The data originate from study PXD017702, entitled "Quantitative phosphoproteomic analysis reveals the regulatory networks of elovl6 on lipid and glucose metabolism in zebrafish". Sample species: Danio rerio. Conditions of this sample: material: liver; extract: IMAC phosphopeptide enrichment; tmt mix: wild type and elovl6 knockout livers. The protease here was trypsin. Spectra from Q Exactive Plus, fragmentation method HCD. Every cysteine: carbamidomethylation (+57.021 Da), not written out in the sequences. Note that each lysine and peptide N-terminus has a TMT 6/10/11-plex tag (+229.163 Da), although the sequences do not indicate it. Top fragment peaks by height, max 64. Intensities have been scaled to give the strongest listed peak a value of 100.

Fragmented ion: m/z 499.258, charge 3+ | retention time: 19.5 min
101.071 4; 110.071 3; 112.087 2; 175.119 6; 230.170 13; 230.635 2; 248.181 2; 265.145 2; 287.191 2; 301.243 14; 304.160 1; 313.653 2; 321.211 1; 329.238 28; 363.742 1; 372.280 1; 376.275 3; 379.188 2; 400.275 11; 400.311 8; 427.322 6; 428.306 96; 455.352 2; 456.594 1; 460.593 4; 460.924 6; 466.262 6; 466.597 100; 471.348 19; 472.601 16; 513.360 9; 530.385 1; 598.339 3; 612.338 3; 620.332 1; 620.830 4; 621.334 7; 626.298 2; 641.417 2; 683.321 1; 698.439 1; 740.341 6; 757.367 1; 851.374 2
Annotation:
y1	175.119
y2	304.160
y3 2+	230.635
b1	287.191
b2	400.275
b3	513.360
b4	641.417
b5	698.439
y4-H3PO4 2+	265.145
y7-H3PO4	757.367
y7-H3PO4 2+	379.188
b10-H3PO4 2+	612.338
a2	372.280
precursor-H3PO4 3+	466.597
Imm-Q	101.071
Imm-R-NH3	112.087
cleaved tag	230.170
Potential peptides:
#1 GLLQGGNS[Phospho]RER, 0.99
PTMs: phosphorylation on S8 | Elemental formula: C55[13C]4H104N20[15N]O22P | Cleavages seen: 8 of 10 | From protein: Zinc finger CCCH domain-containing protein 13 isoform X1 (zc3h13, A0AC58J6R4) | Location: 1290-1300 | Observed mass: 1494.752 Da | Residues whose order the peaks leave open: G6-S8